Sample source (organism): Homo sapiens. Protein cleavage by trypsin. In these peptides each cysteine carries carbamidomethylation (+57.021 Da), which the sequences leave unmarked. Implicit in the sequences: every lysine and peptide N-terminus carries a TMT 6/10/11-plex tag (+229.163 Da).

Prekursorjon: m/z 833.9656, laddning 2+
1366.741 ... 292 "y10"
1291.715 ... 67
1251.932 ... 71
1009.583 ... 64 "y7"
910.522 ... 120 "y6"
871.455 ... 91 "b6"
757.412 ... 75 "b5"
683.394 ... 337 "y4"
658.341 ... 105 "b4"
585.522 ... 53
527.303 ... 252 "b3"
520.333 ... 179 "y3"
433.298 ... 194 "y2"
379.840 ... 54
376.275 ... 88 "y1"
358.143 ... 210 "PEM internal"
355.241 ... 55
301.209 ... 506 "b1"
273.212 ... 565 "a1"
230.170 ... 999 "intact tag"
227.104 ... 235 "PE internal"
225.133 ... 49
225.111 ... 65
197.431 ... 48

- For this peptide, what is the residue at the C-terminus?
  K, lysine.

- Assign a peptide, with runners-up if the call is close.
  APEMVNLYSGK, 0.99

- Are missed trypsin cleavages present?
  Missed sites: 0.

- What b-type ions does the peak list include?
  b1, b3, b4, b5 and b6.

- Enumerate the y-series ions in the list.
  y1, y2, y3, y4, y6, y7 and y10.